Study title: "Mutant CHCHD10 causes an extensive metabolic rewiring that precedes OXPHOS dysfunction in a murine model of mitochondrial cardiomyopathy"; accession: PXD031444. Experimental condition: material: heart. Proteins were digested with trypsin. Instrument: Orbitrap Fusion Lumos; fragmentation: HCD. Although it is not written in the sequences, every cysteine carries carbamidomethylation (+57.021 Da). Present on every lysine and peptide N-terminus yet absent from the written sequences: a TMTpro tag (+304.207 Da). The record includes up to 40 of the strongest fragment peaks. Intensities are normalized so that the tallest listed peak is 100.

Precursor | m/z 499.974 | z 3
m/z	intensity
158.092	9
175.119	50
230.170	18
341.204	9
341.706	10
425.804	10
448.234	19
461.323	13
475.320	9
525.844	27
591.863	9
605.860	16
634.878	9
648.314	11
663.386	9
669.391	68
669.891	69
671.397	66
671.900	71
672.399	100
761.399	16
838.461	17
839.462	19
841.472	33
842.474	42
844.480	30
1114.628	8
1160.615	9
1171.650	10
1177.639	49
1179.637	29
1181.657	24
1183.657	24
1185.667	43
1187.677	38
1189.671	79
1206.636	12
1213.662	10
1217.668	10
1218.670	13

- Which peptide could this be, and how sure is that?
  KLAECIR
Estimated confidence: very strong

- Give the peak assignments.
  175.119: y1, 525.844: b4^2, 448.234: y3, 761.399: y6, 605.860: b5^2, 461.323: b3^2, 648.314: y5, 425.804: b2^2, 158.092: y1-NH3

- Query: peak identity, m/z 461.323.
  m/z 461.323 is identified as b3^2, representing the first 3 residues (KLA), charge 2+.

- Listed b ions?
  b2, b3, b4 and b5.